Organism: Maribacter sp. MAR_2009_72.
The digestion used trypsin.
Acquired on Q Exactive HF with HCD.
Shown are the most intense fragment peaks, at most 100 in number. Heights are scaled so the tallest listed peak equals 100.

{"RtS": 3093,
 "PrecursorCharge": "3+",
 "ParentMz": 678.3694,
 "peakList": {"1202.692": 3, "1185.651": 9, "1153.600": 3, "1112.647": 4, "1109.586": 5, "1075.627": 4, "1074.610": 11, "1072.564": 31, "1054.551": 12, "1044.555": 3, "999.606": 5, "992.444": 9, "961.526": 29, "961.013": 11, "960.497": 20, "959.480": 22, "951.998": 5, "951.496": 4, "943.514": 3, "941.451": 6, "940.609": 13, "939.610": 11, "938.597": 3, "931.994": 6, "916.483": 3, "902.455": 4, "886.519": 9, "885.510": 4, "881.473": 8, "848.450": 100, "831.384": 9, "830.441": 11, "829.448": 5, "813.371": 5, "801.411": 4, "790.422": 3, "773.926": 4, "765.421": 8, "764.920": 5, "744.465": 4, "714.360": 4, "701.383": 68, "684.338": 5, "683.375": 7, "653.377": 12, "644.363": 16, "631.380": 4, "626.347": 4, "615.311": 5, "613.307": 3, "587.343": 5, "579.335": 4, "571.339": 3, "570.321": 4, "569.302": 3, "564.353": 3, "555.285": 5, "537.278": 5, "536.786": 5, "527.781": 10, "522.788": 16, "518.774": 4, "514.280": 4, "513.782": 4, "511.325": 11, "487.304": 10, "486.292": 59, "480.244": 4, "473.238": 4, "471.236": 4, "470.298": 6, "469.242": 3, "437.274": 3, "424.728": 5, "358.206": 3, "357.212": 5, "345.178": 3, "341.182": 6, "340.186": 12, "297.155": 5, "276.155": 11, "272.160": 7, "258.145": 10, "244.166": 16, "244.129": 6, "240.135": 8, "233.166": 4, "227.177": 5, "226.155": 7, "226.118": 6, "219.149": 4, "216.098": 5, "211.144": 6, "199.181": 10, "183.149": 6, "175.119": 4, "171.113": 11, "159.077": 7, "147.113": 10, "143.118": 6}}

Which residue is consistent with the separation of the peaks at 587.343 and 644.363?
Gap: 57.020 | Match: glycine (G) | Residue mass: 57.021

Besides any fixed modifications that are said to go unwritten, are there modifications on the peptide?
No, none to report.

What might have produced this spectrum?
1. LGTSQQTDKLIFGGTPLEK (prob. 99%)

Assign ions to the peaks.
848.450 y8, 701.383 y7, 486.292 y4, 1072.564 b10, 961.526 y9, 959.480 b9, 244.166 a3, 644.363 y6, 340.186 internal-PLE, 1054.551 b10-H2O, 171.113 b2, 276.155 y2, 830.441 y8-H2O, 1074.610 y10, 258.145 y2-H2O, 199.181 internal-LI-CO, 147.113 y1, 527.781 b10-H2O^2+, 831.384 b8, 1185.651 b11, 765.421 y14-NH3^2+, 881.473 y16^2+, 159.077 internal-GT, 272.160 b3, 683.375 y7-H2O, 211.144 internal-PL, 341.182 b4-H2O, 470.298 internal-DKLI, 143.118 a2, 931.994 y17^2+, 244.129 internal-DK, 183.149 internal-PL-CO, 216.098 internal-SQ, 813.371 b8-H2O, 357.212 internal-DKL, 536.786 b10^2+, 424.728 y8^2+, 951.998 y18-NH3^2+, 587.343 y5, 764.920 y14-H2O^2+, 829.448 y15-NH3^2+, 615.311 b6, 227.177 internal-LI, 473.238 internal-QTDK, 471.236 b9-H2O^2+, 626.347 y6-H2O, 773.926 y14^2+, 480.244 b9^2+, 951.496 y18-H2O^2+, 345.178 internal-TDK, 469.242 b5-H2O

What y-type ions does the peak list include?
y1, y2, y4, y5, y6, y7, y8, y9, y10, y14, y16 and y17.

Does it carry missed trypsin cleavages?
missed=1; after K9.

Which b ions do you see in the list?
b2, b3, b6, b8, b9, b10 and b11.

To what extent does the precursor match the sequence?
The mass error is +1.1 ppm, as the calculated m/z is 678.3686.